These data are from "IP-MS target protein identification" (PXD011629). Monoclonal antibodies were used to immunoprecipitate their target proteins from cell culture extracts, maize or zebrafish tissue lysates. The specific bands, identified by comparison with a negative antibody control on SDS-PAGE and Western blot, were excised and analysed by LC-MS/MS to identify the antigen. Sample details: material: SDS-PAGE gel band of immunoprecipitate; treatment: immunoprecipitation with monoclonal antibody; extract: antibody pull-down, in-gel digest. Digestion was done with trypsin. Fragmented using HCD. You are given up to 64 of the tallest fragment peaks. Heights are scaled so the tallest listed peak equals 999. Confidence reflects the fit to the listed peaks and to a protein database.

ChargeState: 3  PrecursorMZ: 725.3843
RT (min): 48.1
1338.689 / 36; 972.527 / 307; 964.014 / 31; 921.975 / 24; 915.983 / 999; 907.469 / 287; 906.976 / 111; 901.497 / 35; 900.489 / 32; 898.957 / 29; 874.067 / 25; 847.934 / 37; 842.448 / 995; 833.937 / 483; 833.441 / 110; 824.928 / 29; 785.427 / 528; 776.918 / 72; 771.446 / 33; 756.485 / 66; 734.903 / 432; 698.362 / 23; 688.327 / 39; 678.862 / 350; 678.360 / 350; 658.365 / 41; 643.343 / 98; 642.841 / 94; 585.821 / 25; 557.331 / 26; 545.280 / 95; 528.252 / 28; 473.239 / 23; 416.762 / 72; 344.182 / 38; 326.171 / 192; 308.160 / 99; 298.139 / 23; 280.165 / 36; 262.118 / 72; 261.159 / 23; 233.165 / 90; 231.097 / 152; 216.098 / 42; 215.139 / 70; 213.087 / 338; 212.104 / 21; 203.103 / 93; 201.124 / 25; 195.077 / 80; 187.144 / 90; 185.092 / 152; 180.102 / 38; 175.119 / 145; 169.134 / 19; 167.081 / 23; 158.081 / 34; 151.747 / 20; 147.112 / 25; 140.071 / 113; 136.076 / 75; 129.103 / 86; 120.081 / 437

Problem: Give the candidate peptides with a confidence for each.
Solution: ETLFNTLANNREIINQQR, 0.99

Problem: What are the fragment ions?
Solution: {"Imm-F": 120.081, "y1": 175.119, "int. TL-CO": 187.144, "a2": 203.103, "b2-H2O": 213.087, "int. TL": 215.139, "int. NT": 216.098, "b2": 231.097, "int. LF-CO": 233.165, "int. LF": 261.159, "int. FN": 262.118, "b3-H2O": 326.171, "b3": 344.182, "b4-H2O": 473.239, "y4-NH3": 528.252, "y4": 545.280, "y9++": 585.821, "y10++": 642.841, "y10++ isotope": 643.343, "y5": 658.365, "y11++": 678.360, "y11++ isotope": 678.862, "b6-H2O": 688.327, "y12++": 734.903, "y6": 771.446, "y13-NH3++": 776.918, "y13++": 785.427, "y14-H2O++": 833.441, "y14-NH3++": 833.937, "y14++": 842.448, "y7": 900.489, "y7 isotope": 901.497, "y15-H2O++": 906.976, "y15-NH3++": 907.469, "y15++": 915.983, "y16-NH3++": 964.014, "y16++": 972.527, "y11-NH3": 1338.689}

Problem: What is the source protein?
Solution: Nuclear pore complex protein Nup214 (NUP214, P35658, Homo sapiens), residues 855 to 872.